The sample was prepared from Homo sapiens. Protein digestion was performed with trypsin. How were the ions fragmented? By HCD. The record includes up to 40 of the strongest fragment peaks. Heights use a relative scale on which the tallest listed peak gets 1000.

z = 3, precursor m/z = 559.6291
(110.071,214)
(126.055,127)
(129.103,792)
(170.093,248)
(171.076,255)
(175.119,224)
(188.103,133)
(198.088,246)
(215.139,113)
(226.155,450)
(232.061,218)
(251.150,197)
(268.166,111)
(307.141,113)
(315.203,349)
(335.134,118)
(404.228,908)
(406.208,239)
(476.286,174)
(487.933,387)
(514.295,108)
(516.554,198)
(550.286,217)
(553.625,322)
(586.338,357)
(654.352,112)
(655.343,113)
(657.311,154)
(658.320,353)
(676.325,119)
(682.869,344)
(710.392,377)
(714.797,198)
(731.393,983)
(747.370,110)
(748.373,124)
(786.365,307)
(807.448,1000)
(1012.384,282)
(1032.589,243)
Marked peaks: imm. H (110.071) | y1 (175.119) | a2 (188.103) | b2-H2O (198.088) | int(TL) (215.139) | int(PK) (226.155) | y7²⁺ (404.228) | y4 (476.286) | y14³⁺ (487.933) | p-H2O³⁺ (553.625) | y12²⁺ (654.352) | y13²⁺ (682.869) | y6 (710.392) | y14²⁺ (731.393) | y7 (807.448) | y9 (1032.589)
Shortlist:
* QSPGSTSPKPPHTLSR (confidence 99%)
Formula: C71H117N23O24 | Precursor mass error: +0.8 ppm | Matched intensity: 54% | Taxon: Homo sapiens | Precursor neutral mass: 1675.865 Da | Residues whose order the peaks leave open: Q1-S2, S5-S7, P8-K9, P11-H12, T13-S15